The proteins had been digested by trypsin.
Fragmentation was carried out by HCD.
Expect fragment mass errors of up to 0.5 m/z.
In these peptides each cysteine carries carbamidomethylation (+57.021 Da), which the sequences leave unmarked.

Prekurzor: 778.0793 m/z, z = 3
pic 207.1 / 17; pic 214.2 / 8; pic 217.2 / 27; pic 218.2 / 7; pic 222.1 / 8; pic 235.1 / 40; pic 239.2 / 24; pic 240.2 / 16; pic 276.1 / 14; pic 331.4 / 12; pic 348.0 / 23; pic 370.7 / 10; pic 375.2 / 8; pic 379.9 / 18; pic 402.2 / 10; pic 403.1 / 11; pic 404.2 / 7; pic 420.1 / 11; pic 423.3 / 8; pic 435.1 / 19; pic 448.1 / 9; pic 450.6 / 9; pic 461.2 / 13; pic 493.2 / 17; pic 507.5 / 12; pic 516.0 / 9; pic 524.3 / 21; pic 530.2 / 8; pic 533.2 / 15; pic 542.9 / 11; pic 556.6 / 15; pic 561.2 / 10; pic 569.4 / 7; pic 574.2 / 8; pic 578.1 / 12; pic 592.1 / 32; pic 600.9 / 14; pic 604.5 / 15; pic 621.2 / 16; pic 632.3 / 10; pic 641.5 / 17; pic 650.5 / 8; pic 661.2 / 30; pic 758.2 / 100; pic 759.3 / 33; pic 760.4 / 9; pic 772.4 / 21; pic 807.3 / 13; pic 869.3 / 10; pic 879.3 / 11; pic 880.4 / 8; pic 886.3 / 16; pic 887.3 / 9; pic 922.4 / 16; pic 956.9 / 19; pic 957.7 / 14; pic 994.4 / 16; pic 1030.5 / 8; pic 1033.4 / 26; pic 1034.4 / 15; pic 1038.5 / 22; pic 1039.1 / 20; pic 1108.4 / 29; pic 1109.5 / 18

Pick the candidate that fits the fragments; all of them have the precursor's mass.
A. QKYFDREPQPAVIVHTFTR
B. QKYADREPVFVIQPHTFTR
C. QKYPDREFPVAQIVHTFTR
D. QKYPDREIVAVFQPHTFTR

It's D: QKYPDREIVAVFQPHTFTR. Totals of matched b and y ions: 10 for A, 11 for B, 11 for C and 17 for D.

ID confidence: high
Fragment ions: {"y2+": 276.1, "b3-NH3+": 403.1, "b3+": 420.1, "y3+": 423.3, "y4+": 524.3, "b10-H2O++ or b10-NH3++": 592.1, "b10++": 600.9, "b5+": 632.3, "b11++": 650.5, "y5+": 661.2, "y6+": 758.2, "y6+ iso1": 759.3, "y7-NH3+": 869.3, "y7+": 886.3, "y7+ iso1": 887.3, "y16++": 956.9, "b8+": 1030.5, "y8+": 1033.4, "y8+ iso1": 1034.4, "y17++": 1038.5}